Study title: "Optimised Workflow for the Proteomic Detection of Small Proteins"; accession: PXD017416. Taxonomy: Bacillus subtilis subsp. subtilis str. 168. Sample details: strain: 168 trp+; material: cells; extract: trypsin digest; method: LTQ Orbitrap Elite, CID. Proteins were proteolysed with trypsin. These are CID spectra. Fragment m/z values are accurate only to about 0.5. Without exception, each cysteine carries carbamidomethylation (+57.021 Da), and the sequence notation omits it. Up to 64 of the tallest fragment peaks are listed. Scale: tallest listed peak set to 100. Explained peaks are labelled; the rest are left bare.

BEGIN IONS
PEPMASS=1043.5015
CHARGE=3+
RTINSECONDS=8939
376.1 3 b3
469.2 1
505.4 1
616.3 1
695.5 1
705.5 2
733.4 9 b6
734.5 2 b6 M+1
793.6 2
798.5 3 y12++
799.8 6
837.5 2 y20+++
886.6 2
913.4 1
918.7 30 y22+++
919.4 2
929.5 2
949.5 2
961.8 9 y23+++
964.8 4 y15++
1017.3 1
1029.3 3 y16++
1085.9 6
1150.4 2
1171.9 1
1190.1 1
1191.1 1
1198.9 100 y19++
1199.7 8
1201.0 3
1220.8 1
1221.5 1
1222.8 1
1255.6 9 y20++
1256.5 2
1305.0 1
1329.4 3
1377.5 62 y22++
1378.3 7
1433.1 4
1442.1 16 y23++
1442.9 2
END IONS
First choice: FVEPFLPELEANFPEFTYYYVDRDK, 0.90
Error: -0.9 ppm
Explained intensity: 78%
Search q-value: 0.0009
Measured neutral mass: 3127.483 Da